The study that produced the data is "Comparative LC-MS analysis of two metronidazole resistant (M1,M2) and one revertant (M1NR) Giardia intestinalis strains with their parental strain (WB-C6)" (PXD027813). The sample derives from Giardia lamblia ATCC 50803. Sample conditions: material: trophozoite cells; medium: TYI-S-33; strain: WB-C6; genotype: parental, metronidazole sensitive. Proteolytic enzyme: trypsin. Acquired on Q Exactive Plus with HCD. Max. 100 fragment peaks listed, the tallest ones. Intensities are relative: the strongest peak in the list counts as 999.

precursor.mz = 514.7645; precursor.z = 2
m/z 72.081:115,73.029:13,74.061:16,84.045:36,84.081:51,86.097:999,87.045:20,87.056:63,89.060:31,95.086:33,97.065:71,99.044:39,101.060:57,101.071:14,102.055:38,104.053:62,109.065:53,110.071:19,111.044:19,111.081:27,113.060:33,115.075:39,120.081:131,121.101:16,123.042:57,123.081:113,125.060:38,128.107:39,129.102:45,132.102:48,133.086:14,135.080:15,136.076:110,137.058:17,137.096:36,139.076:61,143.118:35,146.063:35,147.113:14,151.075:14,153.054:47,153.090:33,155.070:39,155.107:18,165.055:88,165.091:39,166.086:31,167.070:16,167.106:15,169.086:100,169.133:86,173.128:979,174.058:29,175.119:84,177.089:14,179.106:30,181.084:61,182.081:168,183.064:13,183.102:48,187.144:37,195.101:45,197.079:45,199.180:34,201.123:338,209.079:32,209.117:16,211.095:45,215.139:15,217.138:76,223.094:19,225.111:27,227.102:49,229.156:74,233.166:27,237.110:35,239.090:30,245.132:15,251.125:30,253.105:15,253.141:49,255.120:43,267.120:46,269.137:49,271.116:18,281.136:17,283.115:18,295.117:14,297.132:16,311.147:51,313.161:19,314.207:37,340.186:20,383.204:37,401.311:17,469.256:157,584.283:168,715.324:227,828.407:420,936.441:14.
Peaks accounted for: {"86.10": "imm. L/I", "104.05": "imm. M", "120.08": "imm. F", "173.13": "a2", "175.12": "y1", "201.12": "b2", "217.14": "LM-CO internal", "245.13": "LM internal", "314.21": "b3", "469.26": "y3", "584.28": "y4", "715.32": "y5", "828.41": "y6"}
Candidates: {"SILMDFFR": "99%"}
Mods: none | Monoisotopic mass: 1027.5161 Da | Error: -1.6 ppm | Explained intensity: 52% | Cleavages seen: 5 of 7 | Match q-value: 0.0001 | From protein: Ribosome production factor 2 homolog (GL50803_006835, A8BD66) | Position in protein: 169-176 | Residues whose order the peaks leave open: S1-I2